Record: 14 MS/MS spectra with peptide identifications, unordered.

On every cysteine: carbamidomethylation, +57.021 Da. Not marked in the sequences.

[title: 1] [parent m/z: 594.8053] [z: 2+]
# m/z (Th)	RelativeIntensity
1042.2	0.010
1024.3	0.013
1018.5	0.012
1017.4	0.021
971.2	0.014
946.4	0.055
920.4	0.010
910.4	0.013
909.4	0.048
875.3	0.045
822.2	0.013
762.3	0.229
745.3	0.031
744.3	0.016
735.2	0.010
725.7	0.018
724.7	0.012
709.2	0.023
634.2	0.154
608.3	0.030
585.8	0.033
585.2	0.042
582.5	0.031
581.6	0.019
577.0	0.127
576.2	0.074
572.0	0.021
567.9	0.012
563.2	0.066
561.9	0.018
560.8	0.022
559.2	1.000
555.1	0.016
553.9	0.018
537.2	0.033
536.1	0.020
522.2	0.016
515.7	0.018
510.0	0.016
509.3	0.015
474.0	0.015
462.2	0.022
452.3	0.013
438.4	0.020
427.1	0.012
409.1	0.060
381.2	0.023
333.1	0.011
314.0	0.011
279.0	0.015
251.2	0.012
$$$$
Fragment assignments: y4 462.2, y5 563.2, y6 634.2, y7 762.3, y8 875.3, y8^2+ 438.4, y9 946.4, y7-NH3 745.3, b4-H2O 409.1, b5-H2O 537.2, b6-H2O 608.3, b7-H2O 709.2, precursor-H2O^2+ 585.8
Candidate peptides:
1. ELAIQATEDAK (99%)
Order not fixed by the main ion series: E1-L2, E8-K11

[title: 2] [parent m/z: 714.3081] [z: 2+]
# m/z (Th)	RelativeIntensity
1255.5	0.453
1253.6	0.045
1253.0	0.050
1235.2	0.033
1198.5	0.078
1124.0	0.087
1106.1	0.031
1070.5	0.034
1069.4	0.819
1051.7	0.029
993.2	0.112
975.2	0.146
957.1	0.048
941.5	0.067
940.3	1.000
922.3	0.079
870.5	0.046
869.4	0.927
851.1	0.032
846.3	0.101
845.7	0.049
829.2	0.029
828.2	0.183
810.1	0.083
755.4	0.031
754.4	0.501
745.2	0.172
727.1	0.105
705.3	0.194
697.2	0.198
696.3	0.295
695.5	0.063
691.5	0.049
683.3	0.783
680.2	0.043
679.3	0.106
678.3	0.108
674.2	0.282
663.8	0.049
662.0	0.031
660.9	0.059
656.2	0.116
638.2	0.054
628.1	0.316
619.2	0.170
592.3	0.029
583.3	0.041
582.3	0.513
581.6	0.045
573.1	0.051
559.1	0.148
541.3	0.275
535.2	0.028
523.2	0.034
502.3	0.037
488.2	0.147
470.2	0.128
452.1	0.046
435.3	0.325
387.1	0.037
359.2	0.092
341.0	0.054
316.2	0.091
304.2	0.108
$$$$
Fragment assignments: y2 304.2, y3 435.3, y4 582.3, y5 683.3, y6 754.4, y7 869.4, y8 940.3, y9 1069.4, y9^2+ 535.2, y10 1198.5, y11 1255.5, y11^2+ 628.1, y12^2+ 663.8, b4 359.2, b5 488.2, b6 559.1, b7 674.2, b8 745.2, b9 846.3, y8-H2O 922.3, y11-H2O^2+ 619.2, b4-H2O 341.0, b5-H2O 470.2, b6-H2O 541.3, b7-H2O 656.2, precursor-H2O^2+ 705.3, y4 13C 583.3, y6 13C 755.4, y7 13C 870.5, y8 13C 941.5, y9 13C 1070.5
Candidate peptides:
1. TAGEEADATFMER (99%)
Order not fixed by the main ion series: E12-R13

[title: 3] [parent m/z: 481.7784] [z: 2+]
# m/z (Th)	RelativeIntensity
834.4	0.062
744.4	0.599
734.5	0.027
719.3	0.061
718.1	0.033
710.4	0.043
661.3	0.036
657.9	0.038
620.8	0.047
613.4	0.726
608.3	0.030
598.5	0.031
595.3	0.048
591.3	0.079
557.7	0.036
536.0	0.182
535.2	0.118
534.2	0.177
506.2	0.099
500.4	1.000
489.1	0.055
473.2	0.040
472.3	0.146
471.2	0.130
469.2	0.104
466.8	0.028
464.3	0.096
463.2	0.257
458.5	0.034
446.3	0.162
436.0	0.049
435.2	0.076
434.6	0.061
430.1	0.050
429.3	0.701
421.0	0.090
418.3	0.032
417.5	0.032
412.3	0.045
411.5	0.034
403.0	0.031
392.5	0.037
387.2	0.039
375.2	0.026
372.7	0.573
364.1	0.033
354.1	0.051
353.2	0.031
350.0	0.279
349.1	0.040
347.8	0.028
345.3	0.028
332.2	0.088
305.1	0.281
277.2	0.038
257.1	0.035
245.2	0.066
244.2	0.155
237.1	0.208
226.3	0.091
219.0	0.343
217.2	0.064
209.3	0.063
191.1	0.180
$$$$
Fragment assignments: y2 244.2, y4 429.3, y5 500.4, y6 613.4, y7 744.4, y7^2+ 372.7, y8^2+ 446.3, b2 219.0, b3 350.0, b4 463.2, b5 534.2, b6 591.3, y4-NH3 412.3, b3-H2O 332.2, a2 191.1, a4 435.2, a5 506.2, b4 13C 464.3
Candidate peptides:
1. AFMLAGKPK (99%)
Order not fixed by the main ion series: P8-K9

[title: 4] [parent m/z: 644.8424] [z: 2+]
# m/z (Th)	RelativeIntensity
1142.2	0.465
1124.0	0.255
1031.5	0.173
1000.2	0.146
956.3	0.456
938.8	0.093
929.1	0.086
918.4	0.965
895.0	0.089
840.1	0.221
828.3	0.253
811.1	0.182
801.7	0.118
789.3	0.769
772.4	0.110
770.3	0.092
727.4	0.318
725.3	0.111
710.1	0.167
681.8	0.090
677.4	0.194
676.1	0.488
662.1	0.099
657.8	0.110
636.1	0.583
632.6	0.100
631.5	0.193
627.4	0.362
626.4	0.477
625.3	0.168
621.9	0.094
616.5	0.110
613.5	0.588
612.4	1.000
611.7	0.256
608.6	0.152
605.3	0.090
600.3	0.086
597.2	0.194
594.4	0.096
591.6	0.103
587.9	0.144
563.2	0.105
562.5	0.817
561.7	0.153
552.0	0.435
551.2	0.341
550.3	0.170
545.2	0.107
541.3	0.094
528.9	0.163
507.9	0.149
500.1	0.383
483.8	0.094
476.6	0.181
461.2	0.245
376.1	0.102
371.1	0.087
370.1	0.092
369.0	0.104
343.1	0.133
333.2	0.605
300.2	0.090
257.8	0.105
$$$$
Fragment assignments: y3 333.2, y4 461.2, y5 562.5, y7 789.3, y8 918.4, y9 1031.5, y10^2+ 552.0, y11^2+ 616.5, b5 500.1, b7 727.4, b8 828.3, b9 956.3, y5-NH3 545.2, y7-NH3 772.4, b6-NH3 597.2, a4 343.1, precursor-H2O^2+ 636.1
Candidate peptides:
1. GEALENITQSVK (99%)
Order not fixed by the main ion series: N6-I7, S10-K12

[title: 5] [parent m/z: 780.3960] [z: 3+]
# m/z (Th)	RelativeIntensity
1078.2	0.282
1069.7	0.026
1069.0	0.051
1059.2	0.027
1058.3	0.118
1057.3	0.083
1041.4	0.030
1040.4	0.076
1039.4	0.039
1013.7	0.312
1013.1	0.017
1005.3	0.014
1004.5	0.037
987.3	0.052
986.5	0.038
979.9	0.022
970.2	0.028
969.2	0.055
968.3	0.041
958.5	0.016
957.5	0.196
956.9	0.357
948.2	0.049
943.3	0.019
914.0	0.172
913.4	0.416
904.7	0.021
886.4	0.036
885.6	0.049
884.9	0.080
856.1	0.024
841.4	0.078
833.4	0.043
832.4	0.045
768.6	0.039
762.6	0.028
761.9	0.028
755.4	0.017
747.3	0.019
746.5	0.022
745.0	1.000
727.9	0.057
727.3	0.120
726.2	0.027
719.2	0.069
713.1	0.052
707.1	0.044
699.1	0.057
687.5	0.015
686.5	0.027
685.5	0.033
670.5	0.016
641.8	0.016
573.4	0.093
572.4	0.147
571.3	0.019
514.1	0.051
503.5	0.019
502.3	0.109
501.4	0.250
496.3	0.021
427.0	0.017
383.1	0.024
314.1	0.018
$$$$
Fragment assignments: y5 572.4, y12^2+ 699.1, y13^2+ 727.3, y17^2+ 913.4, y18^2+ 956.9, y19^2+ 1013.7, y20^2+ 1078.2, b5 514.1, b5-H2O 496.3
Candidate peptides:
1. ALELSGSDLGGYNLYVDEAKPK (99%)
Order not fixed by the main ion series: A1-L2, G6-L9, G11-D17, E18-K22

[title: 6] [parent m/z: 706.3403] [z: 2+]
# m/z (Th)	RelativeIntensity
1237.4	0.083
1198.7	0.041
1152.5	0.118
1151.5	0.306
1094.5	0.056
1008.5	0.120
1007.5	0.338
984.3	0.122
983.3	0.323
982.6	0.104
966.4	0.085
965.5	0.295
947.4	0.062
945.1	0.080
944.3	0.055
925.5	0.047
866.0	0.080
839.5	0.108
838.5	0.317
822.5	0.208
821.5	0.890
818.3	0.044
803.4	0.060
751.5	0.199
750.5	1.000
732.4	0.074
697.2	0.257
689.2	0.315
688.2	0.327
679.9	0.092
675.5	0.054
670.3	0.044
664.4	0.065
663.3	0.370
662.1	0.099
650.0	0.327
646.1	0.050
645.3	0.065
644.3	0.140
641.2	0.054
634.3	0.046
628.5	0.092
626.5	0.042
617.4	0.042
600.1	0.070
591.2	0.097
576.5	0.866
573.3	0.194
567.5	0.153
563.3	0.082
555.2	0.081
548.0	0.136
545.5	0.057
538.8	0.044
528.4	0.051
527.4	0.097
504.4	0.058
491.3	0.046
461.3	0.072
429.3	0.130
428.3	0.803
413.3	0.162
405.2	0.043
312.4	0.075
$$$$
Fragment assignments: y2 312.4, y3 413.3, y5 663.3, y6 750.5, y7 821.5, y8 1007.5, y8^2+ 504.4, y9 1094.5, y9^2+ 548.0, y10 1151.5, y11^2+ 650.0, b4 405.2, b5 591.2, y6-H2O 732.4, y7-H2O 803.4, y9-H2O^2+ 538.8, y10-H2O^2+ 567.5, b5-H2O 573.3, b6-H2O 644.3, a5 563.3, a6 634.3, y10^2+ or y4 576.5, precursor-H2O^2+ 697.2, y5 13C 664.4, y6 13C 751.5, y7 13C 822.5, y8 13C 1008.5, y10 13C 1152.5
Candidate peptides:
1. LFGSWASSYTHR (99%)
Order not fixed by the main ion series: S8-Y9, H11-R12

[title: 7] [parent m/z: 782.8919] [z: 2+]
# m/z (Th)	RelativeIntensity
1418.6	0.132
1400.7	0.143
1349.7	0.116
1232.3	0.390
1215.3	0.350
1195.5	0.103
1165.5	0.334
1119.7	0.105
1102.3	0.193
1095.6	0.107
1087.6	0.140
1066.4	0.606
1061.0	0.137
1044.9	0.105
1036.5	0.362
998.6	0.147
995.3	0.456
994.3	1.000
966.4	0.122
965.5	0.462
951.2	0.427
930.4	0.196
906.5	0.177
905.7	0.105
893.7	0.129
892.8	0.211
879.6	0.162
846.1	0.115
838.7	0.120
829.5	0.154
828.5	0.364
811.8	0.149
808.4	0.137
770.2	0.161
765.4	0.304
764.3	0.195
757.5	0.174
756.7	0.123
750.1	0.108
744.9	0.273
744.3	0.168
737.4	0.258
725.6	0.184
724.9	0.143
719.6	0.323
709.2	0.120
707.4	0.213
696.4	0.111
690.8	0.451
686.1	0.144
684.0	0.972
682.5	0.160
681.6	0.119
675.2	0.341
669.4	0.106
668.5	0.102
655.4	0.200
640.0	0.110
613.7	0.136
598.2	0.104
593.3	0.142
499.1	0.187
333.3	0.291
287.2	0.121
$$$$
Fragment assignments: y7 757.5, y8 828.5, y9 965.5, y10 1036.5, y11 1165.5, y12^2+ 640.0, y13 1349.7, y13^2+ 675.2, b3 287.2, b7 737.4, b8 808.4, b9 879.6, b14 1418.6, y6-NH3 669.4, b11-H2O 1095.6, b14-H2O 1400.7, y8 13C 829.5
Candidate peptides:
1. SQALEAHAASFASFK (99%)
Order not fixed by the main ion series: S1-Q2, S10-F14

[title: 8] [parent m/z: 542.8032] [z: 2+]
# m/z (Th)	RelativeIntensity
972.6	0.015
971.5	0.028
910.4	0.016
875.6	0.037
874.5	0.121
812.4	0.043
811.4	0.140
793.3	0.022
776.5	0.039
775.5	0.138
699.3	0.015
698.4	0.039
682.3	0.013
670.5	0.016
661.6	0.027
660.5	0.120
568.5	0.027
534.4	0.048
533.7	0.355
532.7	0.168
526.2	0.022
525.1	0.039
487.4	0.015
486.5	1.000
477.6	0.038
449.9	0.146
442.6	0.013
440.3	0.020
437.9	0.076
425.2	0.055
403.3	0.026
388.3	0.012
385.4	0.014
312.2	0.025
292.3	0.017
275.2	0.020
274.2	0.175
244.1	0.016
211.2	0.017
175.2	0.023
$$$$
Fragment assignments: y1 175.2, y2 274.2, y3 403.3, y5 660.5, y6 775.5, y7 874.5, y7^2+ 437.9, y8 971.5, y8^2+ 486.5, b2 211.2, b4 425.2, b7 811.4, b3-H2O 292.3, b7-H2O 793.3, precursor-H2O^2+ 533.7, y5 13C 661.6, y6 13C 776.5, b7 13C 812.4, y7 13C 875.6, y8 13C 972.6
Candidate peptides:
1. IPVDKEEVR (99%)
Order not fixed by the main ion series: K5-E6

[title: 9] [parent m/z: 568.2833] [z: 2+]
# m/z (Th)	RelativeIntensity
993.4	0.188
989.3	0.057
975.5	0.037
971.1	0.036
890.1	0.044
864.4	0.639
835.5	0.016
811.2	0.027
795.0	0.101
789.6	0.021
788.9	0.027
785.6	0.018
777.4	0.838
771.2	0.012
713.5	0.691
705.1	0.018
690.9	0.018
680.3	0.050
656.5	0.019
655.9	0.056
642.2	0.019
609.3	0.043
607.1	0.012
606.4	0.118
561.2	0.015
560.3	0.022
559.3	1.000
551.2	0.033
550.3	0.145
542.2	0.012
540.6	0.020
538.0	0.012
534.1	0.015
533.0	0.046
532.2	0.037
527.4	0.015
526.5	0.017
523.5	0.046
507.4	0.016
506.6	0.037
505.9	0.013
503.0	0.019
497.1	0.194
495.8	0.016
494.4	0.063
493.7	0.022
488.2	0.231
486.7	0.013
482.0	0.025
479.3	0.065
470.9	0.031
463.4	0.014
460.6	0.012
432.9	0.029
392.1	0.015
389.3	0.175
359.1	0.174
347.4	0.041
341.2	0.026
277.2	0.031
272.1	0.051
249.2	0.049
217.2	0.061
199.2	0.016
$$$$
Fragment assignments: y4 494.4, y5 609.3, y6 680.3, y7 777.4, y7^2+ 389.3, y8 864.4, y8^2+ 432.9, y9 993.4, y9^2+ 497.1, b3 272.1, b4 359.1, b10 989.3, y9-H2O 975.5, y9-H2O^2+ 488.2, b4-H2O 341.2, precursor-H2O^2+ 559.3
Candidate peptides:
1. AAESPADFTVK (99%)
Order not fixed by the main ion series: F8-V10

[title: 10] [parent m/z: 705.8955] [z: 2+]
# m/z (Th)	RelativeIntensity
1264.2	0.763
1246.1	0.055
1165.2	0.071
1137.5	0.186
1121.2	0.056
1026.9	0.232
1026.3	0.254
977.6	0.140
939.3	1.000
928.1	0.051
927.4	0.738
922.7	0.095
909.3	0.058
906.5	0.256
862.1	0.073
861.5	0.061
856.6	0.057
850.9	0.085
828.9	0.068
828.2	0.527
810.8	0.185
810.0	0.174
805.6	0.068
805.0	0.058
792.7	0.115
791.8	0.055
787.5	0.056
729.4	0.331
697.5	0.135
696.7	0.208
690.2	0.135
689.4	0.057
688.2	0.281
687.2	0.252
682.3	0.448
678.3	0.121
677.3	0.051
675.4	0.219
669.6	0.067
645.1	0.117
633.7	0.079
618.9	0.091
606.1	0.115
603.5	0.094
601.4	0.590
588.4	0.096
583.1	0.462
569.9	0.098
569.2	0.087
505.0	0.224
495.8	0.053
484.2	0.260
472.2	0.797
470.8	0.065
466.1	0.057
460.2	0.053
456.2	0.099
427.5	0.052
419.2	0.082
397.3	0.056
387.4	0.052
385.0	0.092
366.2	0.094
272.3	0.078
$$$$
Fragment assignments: y4 472.2, y5 601.4, y6 729.4, y7 828.2, y8 927.4, y9 1026.3, b4 385.0, b5 484.2, b6 583.1, b7 682.3, b9 939.3, b12 1264.2, y8-H2O 909.3, b5-H2O 466.1, a5 456.2, a11 1137.5, precursor-H2O^2+ 696.7
Candidate peptides:
1. AEALVVVQEPEVK (99%)
Order not fixed by the main ion series: A1-L4, P10-V12

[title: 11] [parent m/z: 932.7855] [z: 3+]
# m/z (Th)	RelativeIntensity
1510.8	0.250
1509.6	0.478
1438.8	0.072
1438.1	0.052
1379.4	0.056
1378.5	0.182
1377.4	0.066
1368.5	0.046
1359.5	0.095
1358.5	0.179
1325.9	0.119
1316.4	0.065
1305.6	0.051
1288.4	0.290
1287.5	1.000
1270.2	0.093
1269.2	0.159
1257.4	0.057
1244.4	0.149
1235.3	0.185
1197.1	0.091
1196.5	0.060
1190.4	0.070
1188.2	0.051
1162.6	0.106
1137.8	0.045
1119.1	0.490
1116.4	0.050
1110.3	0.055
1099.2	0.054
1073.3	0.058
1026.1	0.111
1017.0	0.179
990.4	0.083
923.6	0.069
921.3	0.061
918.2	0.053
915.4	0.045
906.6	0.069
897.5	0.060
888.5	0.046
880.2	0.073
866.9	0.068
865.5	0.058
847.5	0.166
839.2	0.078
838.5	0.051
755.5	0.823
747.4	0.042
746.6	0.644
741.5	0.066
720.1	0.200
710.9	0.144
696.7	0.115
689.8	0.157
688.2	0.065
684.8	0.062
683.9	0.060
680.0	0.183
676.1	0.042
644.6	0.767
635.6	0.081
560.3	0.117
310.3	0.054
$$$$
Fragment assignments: y2 310.3, y4 560.3, y7 918.2, y10 1190.4, y11 1287.5, y11^2+ 644.6, y12 1358.5, y12^2+ 680.0, y19^2+ 1073.3, y21^2+ 1196.5, y23^2+ 1305.6, b13 1438.8, b13^2+ 720.1, b14 1509.6, b14^2+ 755.5, b16^2+ 847.5, b19^2+ 990.4, b20^2+ 1026.1, b21^2+ 1119.1, b22^2+ 1162.6, b23^2+ 1244.4, b24^2+ 1325.9, b13-H2O^2+ 710.9, b16-H2O^2+ 838.5, b17-H2O^2+ 866.9, b20-H2O^2+ 1017.0, y5 or b14-H2O^2+ 746.6, y11 13C 1288.4, y12 13C 1359.5, b14 13C 1510.8
Candidate peptides:
1. SVAFCSDRPLSFAAPSGQTAWSYYK (99%)
Order not fixed by the main ion series: S1-V2, A3-F4, C5-S6, D7-A13, G17-Q18

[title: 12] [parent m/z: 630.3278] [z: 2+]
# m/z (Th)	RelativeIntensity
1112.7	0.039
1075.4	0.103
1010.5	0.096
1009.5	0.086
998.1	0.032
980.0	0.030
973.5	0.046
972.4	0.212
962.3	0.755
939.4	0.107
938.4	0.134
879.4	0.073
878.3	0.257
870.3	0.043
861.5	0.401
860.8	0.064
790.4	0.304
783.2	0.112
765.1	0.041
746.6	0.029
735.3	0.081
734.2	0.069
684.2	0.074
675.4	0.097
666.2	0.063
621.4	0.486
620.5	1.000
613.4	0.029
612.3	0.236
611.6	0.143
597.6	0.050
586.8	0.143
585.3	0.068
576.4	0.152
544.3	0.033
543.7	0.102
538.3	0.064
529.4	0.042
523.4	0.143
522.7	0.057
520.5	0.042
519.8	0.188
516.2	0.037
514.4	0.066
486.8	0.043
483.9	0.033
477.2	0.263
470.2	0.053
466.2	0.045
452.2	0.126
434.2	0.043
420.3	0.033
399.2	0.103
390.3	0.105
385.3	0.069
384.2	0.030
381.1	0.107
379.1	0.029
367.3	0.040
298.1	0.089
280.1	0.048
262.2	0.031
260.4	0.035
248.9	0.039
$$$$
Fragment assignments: y2 262.2, y4 390.3, y5 477.2, y6 576.4, y7 675.4, y8 790.4, y9 861.5, y10 962.3, y11 1075.4, y11^2+ 538.3, y12^2+ 586.8, b3 298.1, b4 399.2, b5 470.2, b6 585.3, b7 684.2, b9 870.3, b4-H2O 381.1, b5-H2O 452.2, b7-H2O 666.2
Candidate peptides:
1. SPITADVVSGADK (99%)
Order not fixed by the main ion series: G10-A11, D12-K13

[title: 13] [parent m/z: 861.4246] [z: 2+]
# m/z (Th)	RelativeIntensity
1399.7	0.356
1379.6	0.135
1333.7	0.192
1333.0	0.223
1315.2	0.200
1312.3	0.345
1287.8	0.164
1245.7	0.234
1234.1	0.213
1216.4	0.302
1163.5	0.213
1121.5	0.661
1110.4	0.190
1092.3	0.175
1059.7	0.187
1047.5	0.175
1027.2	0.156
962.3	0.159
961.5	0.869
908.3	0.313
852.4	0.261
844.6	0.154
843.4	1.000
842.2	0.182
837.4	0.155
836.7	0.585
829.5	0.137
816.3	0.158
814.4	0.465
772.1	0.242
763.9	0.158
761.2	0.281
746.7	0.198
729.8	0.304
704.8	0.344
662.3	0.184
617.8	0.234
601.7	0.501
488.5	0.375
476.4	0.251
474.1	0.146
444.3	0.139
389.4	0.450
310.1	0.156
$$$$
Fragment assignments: y3 389.4, y4 488.5, y8 814.4, y9 961.5, y12 1379.6, b7 761.2, b8 908.3, b11 1121.5, b13 1333.7, precursor-H2O^2+ 852.4, y9 13C 962.3
Candidate peptides:
1. AAEACEEFGGVLVTLR (90%)
Order not fixed by the main ion series: A1-A4, C5-E7, G9-V11, T14-R16

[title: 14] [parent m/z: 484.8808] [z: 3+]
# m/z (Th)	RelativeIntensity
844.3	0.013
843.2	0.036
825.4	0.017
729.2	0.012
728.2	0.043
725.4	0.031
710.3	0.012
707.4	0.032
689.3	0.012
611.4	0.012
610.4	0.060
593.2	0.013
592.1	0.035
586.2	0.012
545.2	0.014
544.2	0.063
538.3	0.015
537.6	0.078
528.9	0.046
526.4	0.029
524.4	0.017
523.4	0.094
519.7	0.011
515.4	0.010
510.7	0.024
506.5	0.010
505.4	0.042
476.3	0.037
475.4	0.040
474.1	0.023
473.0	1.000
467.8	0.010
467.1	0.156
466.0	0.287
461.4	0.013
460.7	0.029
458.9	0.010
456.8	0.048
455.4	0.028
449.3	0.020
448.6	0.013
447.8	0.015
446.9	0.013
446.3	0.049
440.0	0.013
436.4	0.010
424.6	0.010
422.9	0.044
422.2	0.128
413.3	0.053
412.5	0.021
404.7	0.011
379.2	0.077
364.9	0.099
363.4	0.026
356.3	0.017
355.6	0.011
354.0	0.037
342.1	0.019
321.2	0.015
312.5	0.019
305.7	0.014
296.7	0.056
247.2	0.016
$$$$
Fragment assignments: y3 379.2, y5 523.4, y6 610.4, y7 725.4, y7^2+ 363.4, y9^2+ 455.4, b4 544.2, b6 728.2, b6^2+ 364.9, b7 843.2, b7^2+ 422.2, b10^2+ 537.6, y4 or b8^2+ 466.0, y5 13C 524.4, b4 13C 545.2, y6 13C 611.4, b6 13C 729.2, b7 13C 844.3
Candidate peptides:
1. EREEPSDSGSGFR (99%)
Order not fixed by the main ion series: E1-E4, P5-S6, G9-S10, G11-R13

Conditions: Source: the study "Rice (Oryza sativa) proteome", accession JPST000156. Organism of origin: Oryza sativa. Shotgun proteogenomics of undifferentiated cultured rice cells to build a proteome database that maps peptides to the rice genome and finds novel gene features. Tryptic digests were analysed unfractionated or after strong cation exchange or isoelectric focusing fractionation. Cleavage enzyme: trypsin. Instrument = LTQ Orbitrap. Fragment masses are of low resolution, good to about 0.5 m/z.